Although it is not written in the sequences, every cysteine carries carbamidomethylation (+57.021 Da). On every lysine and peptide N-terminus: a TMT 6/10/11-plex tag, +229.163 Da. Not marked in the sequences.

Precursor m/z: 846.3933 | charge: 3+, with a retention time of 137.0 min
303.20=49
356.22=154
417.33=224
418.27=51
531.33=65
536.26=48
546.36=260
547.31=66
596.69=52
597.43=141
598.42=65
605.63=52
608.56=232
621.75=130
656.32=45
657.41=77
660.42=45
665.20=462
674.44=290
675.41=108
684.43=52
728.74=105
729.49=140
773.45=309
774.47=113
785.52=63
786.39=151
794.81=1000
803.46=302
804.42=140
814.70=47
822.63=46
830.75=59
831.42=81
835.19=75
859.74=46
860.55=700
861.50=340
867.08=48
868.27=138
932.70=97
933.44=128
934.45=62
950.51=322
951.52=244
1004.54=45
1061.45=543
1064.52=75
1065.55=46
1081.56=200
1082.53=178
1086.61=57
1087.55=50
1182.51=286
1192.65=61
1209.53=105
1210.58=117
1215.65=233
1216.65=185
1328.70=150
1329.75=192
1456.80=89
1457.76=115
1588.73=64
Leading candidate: GEDELSPEEIQMFEQENQR
Reliability: 99%
Modified residues: only the fixed ones; Formula: C103[13C]4H166N27[15N]O41S; Calculated mass: 2536.1591 Da; Precursor error: -0.4 ppm; Matched intensity: 80%; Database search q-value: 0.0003; Protein match: Syntaxin-18 (STX18, Q9P2W9); Position in protein: 223-241; Measured neutral mass: 2536.158 Da; Order not shown by the fragments: G1-D3, P7-E8
Peak labels:
y2 303.20
y3 417.33
y4 546.36
y5 674.44
y6 803.46
y7 950.51
y8 1081.56
y9 1209.53
y9++ 605.63
b3 531.33
b4 660.42
b5 773.45
b6 860.55
b8 1086.61
b9 1215.65
b9++ 608.56
b10 1328.70
b10++ 665.20
b11 1456.80
b11++ 728.74
b12++ 794.81
b13++ 868.27
b14++ 932.70
b18++ 1182.51
y5-NH3 657.41
y6-NH3 786.39
y7-NH3 933.44
y8-NH3 1064.52
y9-NH3 1192.65
y17++ or b16++ 1061.45
y3 isotope 418.27
y4 isotope 547.31
y5 isotope 675.41
b5 isotope 774.47
y6 isotope 804.42
b6 isotope 861.50
y7-NH3 isotope 934.45
y7 isotope 951.52
y8-NH3 isotope 1065.55
b8 isotope 1087.55
b9 isotope 1216.65

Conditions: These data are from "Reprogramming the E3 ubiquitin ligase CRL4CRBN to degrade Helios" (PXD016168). The sample comes from Homo sapiens. Sample conditions: run type: fraction series; strain: Jurkat; material: cells; health: T-cell acute lymphoblastic leukemia cell line; time: 4 hours; tmt channels: vehicle (DMSO) x3, ALV1 1 µM, ALV2 1 µM; fraction: 13. Protease used: trypsin. Spectra were recorded on Orbitrap Fusion Lumos using CID fragmentation. Fragment masses are of low resolution, good to about 0.5 m/z.